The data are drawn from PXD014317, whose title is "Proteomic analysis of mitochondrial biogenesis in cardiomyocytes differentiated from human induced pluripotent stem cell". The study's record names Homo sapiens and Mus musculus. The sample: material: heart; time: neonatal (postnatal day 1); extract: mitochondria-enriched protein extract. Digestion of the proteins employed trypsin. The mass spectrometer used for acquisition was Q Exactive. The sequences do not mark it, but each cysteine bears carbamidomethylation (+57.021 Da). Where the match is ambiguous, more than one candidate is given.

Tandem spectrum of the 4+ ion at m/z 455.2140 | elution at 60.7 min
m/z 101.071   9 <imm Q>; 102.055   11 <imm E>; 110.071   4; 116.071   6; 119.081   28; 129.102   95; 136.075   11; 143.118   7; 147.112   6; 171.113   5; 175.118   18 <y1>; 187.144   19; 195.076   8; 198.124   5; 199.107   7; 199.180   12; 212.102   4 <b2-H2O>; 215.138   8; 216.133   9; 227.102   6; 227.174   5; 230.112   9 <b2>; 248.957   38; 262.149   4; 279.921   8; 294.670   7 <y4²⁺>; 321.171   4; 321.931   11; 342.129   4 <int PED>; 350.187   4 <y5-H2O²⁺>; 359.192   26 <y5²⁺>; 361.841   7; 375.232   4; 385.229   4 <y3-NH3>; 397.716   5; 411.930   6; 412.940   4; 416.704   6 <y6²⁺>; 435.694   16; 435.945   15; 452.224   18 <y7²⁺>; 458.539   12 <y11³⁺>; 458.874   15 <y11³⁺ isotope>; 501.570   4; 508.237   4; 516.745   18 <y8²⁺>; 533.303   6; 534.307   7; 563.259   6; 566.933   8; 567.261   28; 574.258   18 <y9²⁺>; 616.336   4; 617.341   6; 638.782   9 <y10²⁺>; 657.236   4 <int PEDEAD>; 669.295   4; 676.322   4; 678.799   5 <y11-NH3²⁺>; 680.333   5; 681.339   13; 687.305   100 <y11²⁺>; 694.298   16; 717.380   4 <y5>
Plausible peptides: {"TQSKPEDEADEWARR": "near certain, 99%"}
Precursor mass error: -3.9 ppm; Matched intensity: 39%; Backbone bonds with an ion: 10 of 14; Protein: LIM domain-binding protein 3 (Ldb3, Q9JKS4); Position in protein: 249-263; Organism: Mus musculus